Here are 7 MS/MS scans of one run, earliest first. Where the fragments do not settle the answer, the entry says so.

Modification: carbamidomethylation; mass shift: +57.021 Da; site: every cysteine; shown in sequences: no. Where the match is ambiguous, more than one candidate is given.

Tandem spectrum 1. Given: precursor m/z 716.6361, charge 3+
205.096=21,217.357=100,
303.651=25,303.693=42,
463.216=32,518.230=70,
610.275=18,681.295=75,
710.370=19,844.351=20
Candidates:
#1 FGINGSGM[+15.9949]HCNM[+15.9949]SLFGSDGK [0.60]
#2 something else [0.40]
Neutral mass: 2146.886 Da
Fragment assignments:
mz,ion
205.096,b2
463.216,y5
610.275,y6

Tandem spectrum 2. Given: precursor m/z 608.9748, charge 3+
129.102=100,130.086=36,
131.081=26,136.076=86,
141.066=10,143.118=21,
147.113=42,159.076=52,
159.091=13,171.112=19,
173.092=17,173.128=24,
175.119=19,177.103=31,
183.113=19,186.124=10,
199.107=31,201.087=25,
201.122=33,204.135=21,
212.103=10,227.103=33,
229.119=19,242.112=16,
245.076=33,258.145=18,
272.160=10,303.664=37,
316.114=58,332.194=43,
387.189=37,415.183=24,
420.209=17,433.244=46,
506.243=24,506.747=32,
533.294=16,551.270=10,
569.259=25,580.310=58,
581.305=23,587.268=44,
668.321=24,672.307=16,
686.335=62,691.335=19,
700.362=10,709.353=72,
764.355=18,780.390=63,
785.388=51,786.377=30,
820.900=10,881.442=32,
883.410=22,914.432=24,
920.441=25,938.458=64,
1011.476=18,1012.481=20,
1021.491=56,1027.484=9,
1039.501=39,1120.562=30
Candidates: unassigned
Neutral mass: 1823.903 Da
Seems to contain ions of: TGLDEAVVTGTAEFTGQK [z=3] - y1 147.113, b2 159.076, b3 272.160, y3 332.194, b4 387.189, y4 433.244, y5 580.310, b6 587.268, b7 686.335, y6 709.353, y7 780.390, y8 881.442, y9 938.458, y10 1039.501

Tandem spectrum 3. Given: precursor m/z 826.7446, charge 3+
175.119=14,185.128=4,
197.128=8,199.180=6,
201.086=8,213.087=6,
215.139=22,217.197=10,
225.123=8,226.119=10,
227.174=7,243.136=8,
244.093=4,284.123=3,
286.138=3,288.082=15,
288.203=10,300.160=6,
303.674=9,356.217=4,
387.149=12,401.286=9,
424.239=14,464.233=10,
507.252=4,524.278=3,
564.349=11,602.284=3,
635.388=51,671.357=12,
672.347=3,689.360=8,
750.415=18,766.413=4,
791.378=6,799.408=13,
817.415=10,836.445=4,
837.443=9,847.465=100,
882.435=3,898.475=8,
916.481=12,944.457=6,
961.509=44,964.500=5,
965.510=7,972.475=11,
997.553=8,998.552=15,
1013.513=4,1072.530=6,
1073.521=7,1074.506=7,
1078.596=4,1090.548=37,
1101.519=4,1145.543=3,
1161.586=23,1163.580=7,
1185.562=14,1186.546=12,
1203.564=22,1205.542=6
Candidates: unassigned
Neutral mass: 2477.212 Da
Seems to contain ions of: ELGNKFQVDGDLAENPDAYIIR [z=3] - y1 175.119, b2 243.136, y2 288.203, y3 401.286, y4 564.349, y5 635.388, b6 689.360, y6 750.415, b7 817.415, y7 847.465, y8 961.509, y9 1090.548, y10 1161.586, b11 1203.564

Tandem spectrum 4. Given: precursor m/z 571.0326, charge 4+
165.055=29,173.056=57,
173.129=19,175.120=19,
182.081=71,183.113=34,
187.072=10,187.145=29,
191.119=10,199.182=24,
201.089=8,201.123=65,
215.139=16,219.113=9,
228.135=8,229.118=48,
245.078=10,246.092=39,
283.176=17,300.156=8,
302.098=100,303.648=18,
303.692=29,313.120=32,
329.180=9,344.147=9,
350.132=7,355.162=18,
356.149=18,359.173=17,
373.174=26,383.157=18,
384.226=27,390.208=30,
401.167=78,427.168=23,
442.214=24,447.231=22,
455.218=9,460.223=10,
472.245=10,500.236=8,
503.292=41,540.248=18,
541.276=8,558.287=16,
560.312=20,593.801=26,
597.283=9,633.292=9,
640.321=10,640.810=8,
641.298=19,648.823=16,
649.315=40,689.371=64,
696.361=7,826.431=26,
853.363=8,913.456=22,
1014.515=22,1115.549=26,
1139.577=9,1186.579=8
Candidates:
#1 TGSGRLSGGGTGFVAGNVCVGSGAR [0.60]
#2 something else [0.40]
Neutral mass: 2280.101 Da
Fragment assignments:
mz,ion
175.120,y1
390.208,y4
447.231,y5
460.223,y9++
913.456,b11-H2O

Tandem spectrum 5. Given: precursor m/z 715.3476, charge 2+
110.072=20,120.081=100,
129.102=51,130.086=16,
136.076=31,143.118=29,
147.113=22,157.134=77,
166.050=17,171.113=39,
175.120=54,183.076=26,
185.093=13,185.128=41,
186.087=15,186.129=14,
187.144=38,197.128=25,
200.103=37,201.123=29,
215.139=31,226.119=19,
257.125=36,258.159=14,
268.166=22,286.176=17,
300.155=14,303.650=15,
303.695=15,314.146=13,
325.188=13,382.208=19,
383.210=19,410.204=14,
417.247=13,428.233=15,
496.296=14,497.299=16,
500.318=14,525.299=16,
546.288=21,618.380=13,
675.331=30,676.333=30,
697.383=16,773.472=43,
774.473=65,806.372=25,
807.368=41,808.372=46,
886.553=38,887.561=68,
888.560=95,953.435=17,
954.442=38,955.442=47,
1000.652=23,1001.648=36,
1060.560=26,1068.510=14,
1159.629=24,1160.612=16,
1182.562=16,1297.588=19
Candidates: unidentified
Neutral mass: 1428.681 Da

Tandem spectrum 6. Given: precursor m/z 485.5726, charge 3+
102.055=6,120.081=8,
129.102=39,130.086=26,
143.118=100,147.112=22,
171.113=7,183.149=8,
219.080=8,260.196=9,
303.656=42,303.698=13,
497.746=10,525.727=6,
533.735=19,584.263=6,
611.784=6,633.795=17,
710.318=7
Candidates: unassigned
Neutral mass: 1453.696 Da

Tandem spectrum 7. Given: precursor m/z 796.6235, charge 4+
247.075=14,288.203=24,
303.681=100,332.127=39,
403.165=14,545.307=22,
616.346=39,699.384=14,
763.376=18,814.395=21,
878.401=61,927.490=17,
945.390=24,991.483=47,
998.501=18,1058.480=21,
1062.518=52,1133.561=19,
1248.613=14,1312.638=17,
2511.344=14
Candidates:
#1 MDTYSLYAIYAAMEAIENAALDM[+15.9949]AQEIR [0.90]
Modified residues: oxidation on M23
Intensity explained: 67%
Backbone bonds with an ion: 11 of 27
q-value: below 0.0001
Source protein: 3-oxoacyl-[acyl-carrier-protein] synthase 2 (fabF, A0AAX1K2D4)
Taxon: Streptococcus mutans
Neutral mass: 3182.465 Da
Residues whose order the peaks leave open: M1-D2, T3-A8, Y10-N18, Q25-E26, I27-R28
Fragment assignments:
mz,ion
247.075,b2
288.203,y2
332.127,internal-AME
403.165,internal-AAME
545.307,y4
616.346,y5
763.376,y6
878.401,y7
927.490,y8-CH4SO
945.390,b8
991.483,y8
1058.480,b9
1062.518,y9
1133.561,y10

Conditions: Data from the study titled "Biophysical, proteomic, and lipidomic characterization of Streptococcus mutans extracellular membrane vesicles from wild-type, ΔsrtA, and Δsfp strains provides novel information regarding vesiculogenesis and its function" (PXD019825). Organism(s): Streptococcus mutans serotype C. Sample conditions: material: cytoplasmic membrane; medium: Terleckyj defined medium; genotype: wild type. Digest: trypsin. The peptides were measured on Q Exactive HF.